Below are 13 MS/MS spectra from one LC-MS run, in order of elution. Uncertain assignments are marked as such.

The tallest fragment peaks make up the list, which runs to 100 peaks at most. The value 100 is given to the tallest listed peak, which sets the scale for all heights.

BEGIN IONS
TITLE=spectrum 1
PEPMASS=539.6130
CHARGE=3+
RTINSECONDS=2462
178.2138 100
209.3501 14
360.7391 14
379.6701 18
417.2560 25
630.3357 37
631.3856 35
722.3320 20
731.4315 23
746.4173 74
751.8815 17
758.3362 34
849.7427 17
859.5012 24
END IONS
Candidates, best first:
  NEKEQELDTLK[GG]R | 0.90
Chemical formula: C66H113N21O26; Share of listed intensity explained: 50%
Fragment assignments: 746.4173 = y(5); 631.3856 = y(4); 758.3362 = b(6); 417.2560 = y(2); 859.5012 = y(6); 379.6701 = b(6)²⁺; 751.8815 = y(11)²⁺

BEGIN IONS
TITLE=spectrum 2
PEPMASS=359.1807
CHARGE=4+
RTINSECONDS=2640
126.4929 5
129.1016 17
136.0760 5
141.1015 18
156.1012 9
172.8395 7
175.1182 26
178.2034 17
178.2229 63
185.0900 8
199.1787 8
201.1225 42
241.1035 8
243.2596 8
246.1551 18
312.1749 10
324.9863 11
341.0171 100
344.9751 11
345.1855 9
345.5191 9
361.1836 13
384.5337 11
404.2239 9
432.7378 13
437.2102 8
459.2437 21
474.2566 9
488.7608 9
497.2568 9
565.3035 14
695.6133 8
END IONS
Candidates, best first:
  DIDPEGK[GG]KFDR | 0.95
Chemical formula: C61H96N18O22; Share of listed intensity explained: 23%
Fragment assignments: 201.1225 = a(2); 175.1182 = y(1); 565.3035 = y(4); 432.7378 = y(6)²⁺; 497.2568 = y(7)²⁺; 404.2239 = y(5)²⁺; 437.2102 = y(3)

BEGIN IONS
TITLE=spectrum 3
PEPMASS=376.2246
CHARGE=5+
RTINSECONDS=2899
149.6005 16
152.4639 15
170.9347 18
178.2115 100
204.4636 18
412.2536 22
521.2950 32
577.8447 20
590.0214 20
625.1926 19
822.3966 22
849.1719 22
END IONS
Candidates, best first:
  RGSKGK[GG]LEAIITPPPAK | 0.30
  RGSK[GG]GKLEAIITPPPAK | 0.30
  other | 0.40
Fragment assignments for the leading candidate: 521.2950 = b(9)²⁺; 412.2536 = y(4); 577.8447 = b(10)²⁺

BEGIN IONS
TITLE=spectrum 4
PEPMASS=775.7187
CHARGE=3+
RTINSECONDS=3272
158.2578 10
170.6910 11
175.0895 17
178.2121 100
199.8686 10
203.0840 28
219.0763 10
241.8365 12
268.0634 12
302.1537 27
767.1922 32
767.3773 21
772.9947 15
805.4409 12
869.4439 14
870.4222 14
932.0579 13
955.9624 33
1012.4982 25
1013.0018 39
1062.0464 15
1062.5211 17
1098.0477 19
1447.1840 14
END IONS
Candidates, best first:
  MAVLNEQVK[GG]EAEGSSAEYKK | 0.55
  other | 0.45
Fragment assignments: 1013.0018 = y(17)²⁺+i; 955.9624 = y(16)²⁺; 203.0840 = b(2); 302.1537 = b(3); 1012.4982 = y(17)²⁺; 175.0895 = a(2); 1062.0464 = y(18)²⁺; 869.4439 = y(8)

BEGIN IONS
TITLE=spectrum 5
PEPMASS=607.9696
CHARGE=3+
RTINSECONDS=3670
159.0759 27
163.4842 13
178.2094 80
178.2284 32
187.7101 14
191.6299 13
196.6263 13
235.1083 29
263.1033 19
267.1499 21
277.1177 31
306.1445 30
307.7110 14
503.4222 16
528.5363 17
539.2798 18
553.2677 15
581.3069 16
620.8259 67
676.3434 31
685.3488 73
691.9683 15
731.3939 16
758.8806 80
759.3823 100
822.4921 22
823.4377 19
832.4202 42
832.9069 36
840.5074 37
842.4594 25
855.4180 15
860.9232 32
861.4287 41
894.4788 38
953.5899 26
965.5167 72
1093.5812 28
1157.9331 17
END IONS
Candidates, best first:
  TGFFEFQAAK[GG]DKYR | 0.95
  TGFFEFQAAKDK[GG]YR | 0.05
Chemical formula: C84H120N22O24; Share of listed intensity explained: 58%
Fragment assignments for the leading candidate: 759.3823 = y(11)²⁺+i; 758.8806 = y(11)²⁺; 685.3488 = y(10)²⁺; 965.5167 = y(7); 620.8259 = y(9)²⁺; 832.4202 = y(12)²⁺; 861.4287 = y(13)²⁺+i; 894.4788 = y(6); 860.9232 = y(13)²⁺; 277.1177 = int FE; 676.3434 = y(10)-H2O²⁺; 306.1445 = b(3); 1093.5812 = y(8); 159.0759 = b(2); 823.4377 = y(5); 581.3069 = y(4)

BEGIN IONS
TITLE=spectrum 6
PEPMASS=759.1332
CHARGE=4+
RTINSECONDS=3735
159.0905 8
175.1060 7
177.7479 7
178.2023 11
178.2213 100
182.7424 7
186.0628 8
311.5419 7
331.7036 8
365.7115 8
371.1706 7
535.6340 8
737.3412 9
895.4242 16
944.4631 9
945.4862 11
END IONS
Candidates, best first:
  TTWVTKHAAENPGK[GG]YNILGTNTIM[Oxidation]DK | 0.30
  TTWVTK[GG]HAAENPGKYNILGTNTIM[Oxidation]DK | 0.30
  other | 0.40
Fragment assignments for the leading candidate: 895.4242 = y(8); 944.4631 = y(24)³⁺; 737.3412 = y(6); 159.0905 = imm. W; 371.1706 = b(3)-H2O; 175.1060 = a(2)

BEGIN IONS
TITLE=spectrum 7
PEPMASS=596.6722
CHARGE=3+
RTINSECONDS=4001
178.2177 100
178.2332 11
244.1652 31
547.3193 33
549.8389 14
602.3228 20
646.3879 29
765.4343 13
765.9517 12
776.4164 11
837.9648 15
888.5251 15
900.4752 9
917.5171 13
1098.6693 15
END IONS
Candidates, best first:
  IPTYNTPLK[GG]VTSIAR | 0.90
Chemical formula: C80H134N22O24; Share of listed intensity explained: 38%
Fragment assignments: 547.3193 = y(5); 646.3879 = y(6); 888.5251 = y(7); 1098.6693 = y(9); 837.9648 = y(14)²⁺; 549.8389 = y(9)²⁺; 900.4752 = b(8)

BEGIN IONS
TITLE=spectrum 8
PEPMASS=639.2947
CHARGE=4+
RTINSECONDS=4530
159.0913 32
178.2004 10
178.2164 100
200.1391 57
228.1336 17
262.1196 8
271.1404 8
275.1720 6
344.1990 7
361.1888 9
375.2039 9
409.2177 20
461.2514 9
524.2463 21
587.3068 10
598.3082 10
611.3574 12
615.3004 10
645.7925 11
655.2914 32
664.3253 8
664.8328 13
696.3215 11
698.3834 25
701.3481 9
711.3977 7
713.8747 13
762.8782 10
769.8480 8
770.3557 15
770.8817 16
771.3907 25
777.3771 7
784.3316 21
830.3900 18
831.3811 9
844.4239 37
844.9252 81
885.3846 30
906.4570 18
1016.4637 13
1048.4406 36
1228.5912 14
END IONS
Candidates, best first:
  TKEEVNEWFTK[GG]YTEMDYAR | 0.99
Chemical formula: C113H164N28O38S; Share of listed intensity explained: 34%
Fragment assignments: 1048.4406 = y(8); 655.2914 = y(5); 159.0913 = imm. W; 885.3846 = y(7); 524.2463 = y(4); 784.3316 = y(6); 409.2177 = y(3); 830.3900 = b(7); 770.3557 = b(17)³⁺; 1016.4637 = b(8); 696.3215 = y(10)²⁺; 645.7925 = y(9)²⁺; 587.3068 = b(5); 701.3481 = b(6); 769.8480 = y(11)²⁺

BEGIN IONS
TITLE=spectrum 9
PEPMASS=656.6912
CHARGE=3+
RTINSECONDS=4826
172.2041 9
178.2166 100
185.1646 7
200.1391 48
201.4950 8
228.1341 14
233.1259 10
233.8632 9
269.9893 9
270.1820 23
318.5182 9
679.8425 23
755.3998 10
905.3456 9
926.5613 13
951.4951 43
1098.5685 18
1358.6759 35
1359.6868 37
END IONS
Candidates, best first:
  NIIGVIPYFPYSK[GG]QSK | 0.80
  NIIGVIPYFPYSKQSK[GG] | 0.05
Fragment assignments for the leading candidate: 200.1391 = a(2); 951.4951 = y(7); 1359.6868 = y(10)+i; 1358.6759 = y(10); 679.8425 = y(10)²⁺; 270.1820 = int IGV; 1098.5685 = y(8); 228.1341 = b(2)

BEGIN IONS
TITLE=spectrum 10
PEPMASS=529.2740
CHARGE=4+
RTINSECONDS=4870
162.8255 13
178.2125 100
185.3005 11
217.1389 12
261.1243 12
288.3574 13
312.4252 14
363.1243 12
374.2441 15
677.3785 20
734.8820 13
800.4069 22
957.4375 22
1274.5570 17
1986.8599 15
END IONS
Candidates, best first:
  QSSVLMDNMK[GG]HLLELNK | 0.85
  other | 0.15
Chemical formula: C89H152N26O29S2; Share of listed intensity explained: 23%
Fragment assignments: 800.4069 = y(12)²⁺; 677.3785 = y(10)²⁺; 374.2441 = y(3); 734.8820 = y(11)²⁺

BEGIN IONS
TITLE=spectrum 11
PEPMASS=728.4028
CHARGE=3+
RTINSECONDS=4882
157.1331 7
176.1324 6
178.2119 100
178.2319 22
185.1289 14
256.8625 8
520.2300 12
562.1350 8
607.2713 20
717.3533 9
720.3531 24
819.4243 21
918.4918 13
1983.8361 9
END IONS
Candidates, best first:
  IAAPLTK[GG]VDEIVVLSGDNSK | 0.90
Chemical formula: C95H163N25O33; Share of listed intensity explained: 36%
Fragment assignments: 720.3531 = y(7); 819.4243 = y(8); 607.2713 = y(6); 185.1289 = b(2); 918.4918 = y(9); 157.1331 = a(2)

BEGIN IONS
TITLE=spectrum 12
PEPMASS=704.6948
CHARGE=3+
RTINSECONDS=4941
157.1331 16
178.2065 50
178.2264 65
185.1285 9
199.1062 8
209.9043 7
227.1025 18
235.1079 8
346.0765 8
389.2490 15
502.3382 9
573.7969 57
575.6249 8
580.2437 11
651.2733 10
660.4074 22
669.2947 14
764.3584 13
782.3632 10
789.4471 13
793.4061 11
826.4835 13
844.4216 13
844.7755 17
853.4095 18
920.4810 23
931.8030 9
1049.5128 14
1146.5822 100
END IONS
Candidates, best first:
  LASFYEAAIPEMESAIK[GG]K | 0.98
Chemical formula: C95H150N22O30S; Share of listed intensity explained: 60%
Fragment assignments: 1146.5822 = y(9); 573.7969 = y(9)²⁺; 920.4810 = y(7); 660.4074 = y(5); 853.4095 = b(8); 227.1025 = int PE; 157.1331 = a(2); 389.2490 = y(2); 1049.5128 = y(8); 789.4471 = y(6); 764.3584 = b(7)-H2O; 782.3632 = b(7); 502.3382 = y(3); 185.1285 = b(2); 199.1062 = int PE-CO; 235.1079 = int SF

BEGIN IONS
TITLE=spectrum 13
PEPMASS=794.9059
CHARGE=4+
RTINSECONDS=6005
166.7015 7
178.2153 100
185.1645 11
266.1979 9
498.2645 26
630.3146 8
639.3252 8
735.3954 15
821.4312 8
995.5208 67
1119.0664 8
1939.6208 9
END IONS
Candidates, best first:
  LVSVLQNK[GG]MSNYDTDLFVPYFEAIQK | 0.60
  other | 0.40
Fragment assignments: 995.5208 = y(8); 498.2645 = y(8)²⁺; 735.3954 = y(6); 185.1645 = a(2)

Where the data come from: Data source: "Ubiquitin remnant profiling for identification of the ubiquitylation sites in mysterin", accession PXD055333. The sample was taken from Homo sapiens. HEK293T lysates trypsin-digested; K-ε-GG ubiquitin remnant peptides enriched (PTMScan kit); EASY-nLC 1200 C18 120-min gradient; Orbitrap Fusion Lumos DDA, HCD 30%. The enzyme used for digestion was trypsin. Spectra were recorded on Orbitrap Fusion Lumos using HCD fragmentation.